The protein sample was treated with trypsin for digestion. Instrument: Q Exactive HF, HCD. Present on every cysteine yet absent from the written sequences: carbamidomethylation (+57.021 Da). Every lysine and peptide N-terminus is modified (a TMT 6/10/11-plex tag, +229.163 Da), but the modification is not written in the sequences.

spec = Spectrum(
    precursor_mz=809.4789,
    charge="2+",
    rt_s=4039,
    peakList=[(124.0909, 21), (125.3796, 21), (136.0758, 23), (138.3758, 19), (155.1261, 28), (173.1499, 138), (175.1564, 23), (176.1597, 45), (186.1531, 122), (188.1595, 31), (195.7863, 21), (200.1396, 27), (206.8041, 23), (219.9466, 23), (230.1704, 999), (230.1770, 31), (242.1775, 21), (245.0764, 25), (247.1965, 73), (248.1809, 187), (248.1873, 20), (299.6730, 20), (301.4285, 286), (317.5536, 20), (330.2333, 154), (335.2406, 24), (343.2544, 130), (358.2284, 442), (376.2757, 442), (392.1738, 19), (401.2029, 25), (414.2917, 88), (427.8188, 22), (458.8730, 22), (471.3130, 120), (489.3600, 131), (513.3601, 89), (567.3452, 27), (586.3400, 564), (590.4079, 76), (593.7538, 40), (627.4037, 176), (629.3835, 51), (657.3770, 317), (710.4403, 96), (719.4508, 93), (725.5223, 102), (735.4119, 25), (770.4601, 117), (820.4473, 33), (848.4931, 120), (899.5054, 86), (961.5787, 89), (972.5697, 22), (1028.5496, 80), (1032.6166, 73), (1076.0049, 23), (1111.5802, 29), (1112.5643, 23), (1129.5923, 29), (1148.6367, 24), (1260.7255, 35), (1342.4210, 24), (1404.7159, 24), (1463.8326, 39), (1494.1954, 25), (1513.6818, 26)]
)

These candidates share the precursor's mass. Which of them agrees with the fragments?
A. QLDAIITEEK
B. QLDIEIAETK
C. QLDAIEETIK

C.

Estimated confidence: confident
Peaks accounted for: cleaved tag = 230.1704 | b3 = 586.3400 | y1 = 376.2757 | b1 = 358.2284 | b4 = 657.3770 | a1 = 330.2333 | y2 = 489.3600 | b2 = 471.3130 | y5 = 848.4931 | b5 = 770.4601 | y4 = 719.4508 | y6 = 961.5787 | b6 = 899.5054 | b7 = 1028.5496 | y3 = 590.4079 | y7 = 1032.6166 | a4 = 629.3835 | y9 = 1260.7255 | b8 = 1129.5923 | b8-18 = 1111.5802 | b8-17 = 1112.5643